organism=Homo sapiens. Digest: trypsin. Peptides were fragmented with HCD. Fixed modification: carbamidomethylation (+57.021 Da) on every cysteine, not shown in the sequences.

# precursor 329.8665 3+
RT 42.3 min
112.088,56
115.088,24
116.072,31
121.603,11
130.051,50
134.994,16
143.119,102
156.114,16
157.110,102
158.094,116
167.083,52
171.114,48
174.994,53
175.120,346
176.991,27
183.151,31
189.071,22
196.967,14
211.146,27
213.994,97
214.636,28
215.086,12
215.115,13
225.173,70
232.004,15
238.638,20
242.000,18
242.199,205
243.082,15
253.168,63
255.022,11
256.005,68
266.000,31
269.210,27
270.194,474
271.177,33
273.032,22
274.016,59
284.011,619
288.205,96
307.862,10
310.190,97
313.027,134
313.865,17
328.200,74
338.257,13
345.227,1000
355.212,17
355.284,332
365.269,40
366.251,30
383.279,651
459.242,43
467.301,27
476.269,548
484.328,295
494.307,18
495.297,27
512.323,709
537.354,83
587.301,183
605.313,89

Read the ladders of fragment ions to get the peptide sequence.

A precursor at m/z 329.8665 with charge 3+ means a neutral mass of 986.578 Da.

y series | from C-terminus | start H2O + H+ (19.018):
y1 175.120: +156.102 = R
y2 288.205: +113.085 = L/I
y3 345.227: +57.022 = G
y4 476.269: +131.042 = M
y5 605.313: +129.044 = E
MH+ - last y ion: 382.27 = a stretch of undetermined residues

b-ion series, N-terminus onward, starting at 1.007 (a proton):
b2 270.194: +269.187 = a gap, perhaps L/I + R
b3 383.279: +113.085 = L/I
b4 512.323: +129.044 = E

Sequence with mass gaps: (269.187 Da)LEMGLR. Mass does not tell L from I, so L stands for either.

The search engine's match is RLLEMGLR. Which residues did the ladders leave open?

RL weighs 269.185, for the gap of 269.187.
Whole peptide: calculated 986.570 Da, measured 986.578.

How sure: 99%
Peak assignments: 175.12 is y1; 288.21 is y2; 345.23 is y3; 476.27 is y4; 238.64 is y4++; 605.31 is y5; 270.19 is b2; 383.28 is b3; 512.32 is b4; 157.11 is y1-H2O; 158.09 is y1-NH3; 271.18 is y2-NH3; 328.20 is y3-NH3; 459.24 is y4-NH3; 587.30 is y5-H2O; 253.17 is b2-NH3; 365.27 is b3-H2O; 366.25 is b3-NH3; 494.31 is b4-H2O; 495.30 is b4-NH3; 242.20 is a2; 355.28 is a3; 484.33 is a4; 143.12 is int. GL-CO; 171.11 is int. GL; 189.07 is int. MG; 112.09 is imm R-NH3